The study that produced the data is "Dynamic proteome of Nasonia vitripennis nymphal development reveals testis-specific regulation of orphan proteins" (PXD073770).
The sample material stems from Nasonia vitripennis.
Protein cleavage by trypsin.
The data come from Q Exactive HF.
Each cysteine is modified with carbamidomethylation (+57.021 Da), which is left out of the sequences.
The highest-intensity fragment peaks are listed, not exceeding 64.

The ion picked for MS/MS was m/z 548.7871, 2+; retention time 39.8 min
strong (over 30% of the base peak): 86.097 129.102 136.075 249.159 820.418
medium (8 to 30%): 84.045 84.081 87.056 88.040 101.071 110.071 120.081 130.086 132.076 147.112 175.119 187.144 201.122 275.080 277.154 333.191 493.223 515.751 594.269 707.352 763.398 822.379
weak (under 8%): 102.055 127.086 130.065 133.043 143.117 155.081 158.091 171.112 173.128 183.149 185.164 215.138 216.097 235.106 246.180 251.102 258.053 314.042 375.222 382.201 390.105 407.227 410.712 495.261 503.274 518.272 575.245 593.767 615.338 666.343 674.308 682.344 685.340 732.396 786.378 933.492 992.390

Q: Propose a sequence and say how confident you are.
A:
  YLGPYQEVK [99%]

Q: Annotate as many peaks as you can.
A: [(136.075, "Imm-Y"), (249.159, "a2"), (86.097, "Imm-L/I"), (820.418, "y7"), (129.102, "y1-H2O"), (84.081, "Imm-K-NH3"), (147.112, "y1"), (277.154, "b2"), (130.086, "y1-NH3"), (84.045, "Imm-E-H2O"), (763.398, "y6"), (101.071, "Imm-Q"), (102.055, "Imm-E"), (382.201, "y6^2"), (666.343, "y5"), (246.180, "y2"), (933.492, "y8"), (127.086, "internal GP-CO"), (155.081, "internal GP"), (143.117, "internal LG-CO"), (171.112, "internal LG"), (375.222, "y3"), (410.712, "y7^2")]

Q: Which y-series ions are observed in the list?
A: y1, y2, y3, y5, y6, y7 and y8.

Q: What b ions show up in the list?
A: b2.

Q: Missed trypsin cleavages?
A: There are none.

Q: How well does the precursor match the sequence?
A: The m/z should be 548.7873 in theory, so the error is -0.4 ppm.